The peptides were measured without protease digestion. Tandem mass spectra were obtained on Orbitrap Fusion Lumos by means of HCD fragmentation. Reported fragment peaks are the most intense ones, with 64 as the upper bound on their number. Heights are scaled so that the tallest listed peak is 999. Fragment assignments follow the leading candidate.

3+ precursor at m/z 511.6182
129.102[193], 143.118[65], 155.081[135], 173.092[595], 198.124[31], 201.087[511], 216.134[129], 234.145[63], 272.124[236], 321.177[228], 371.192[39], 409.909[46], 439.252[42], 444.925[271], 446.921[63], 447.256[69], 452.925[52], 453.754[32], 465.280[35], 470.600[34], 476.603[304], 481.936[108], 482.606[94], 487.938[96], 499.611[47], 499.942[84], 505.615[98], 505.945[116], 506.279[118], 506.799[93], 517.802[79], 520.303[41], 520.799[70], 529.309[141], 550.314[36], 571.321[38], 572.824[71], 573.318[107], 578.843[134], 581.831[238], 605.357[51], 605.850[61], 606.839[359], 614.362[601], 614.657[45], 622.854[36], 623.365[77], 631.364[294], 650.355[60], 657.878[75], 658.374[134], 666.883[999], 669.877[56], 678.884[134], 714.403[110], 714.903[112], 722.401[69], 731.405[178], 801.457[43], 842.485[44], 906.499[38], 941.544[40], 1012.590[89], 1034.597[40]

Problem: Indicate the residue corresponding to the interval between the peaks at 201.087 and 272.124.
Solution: The match is alanine (A): gap 71.037, residue mass 71.037.

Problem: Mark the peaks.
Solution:
- 173.092: a2
- 201.087: b2
- 216.134: y2-H2O
- 234.145: y2
- 272.124: b3
- 321.177: y3
- 371.192: b4
- 444.925: y12^3
- 453.754: y8^2
- 487.938: y13^3
- 505.615: precursor-H2O^3
- 505.945: precursor-NH3^3
- 506.279: precursor-NH3^3 13C
- 517.802: y9^2
- 572.824: y10-H2O^2
- 573.318: y10-NH3^2
- 581.831: y10^2
- 606.839: b11^2
- 622.854: y11-NH3^2
- 631.364: y11^2
- 650.355: b12^2
- 657.878: y12-H2O^2
- 658.374: y12-NH3^2
- 666.883: y12^2
- 714.403: b13^2
- 714.903: b13^2 13C
- 722.401: y13-H2O^2
- 731.405: y13^2
- 801.457: y7-H2O
- 906.499: y8
- 1034.597: y9

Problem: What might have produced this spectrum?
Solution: AEAVQKSRKVDSKS
Reliability: almost certain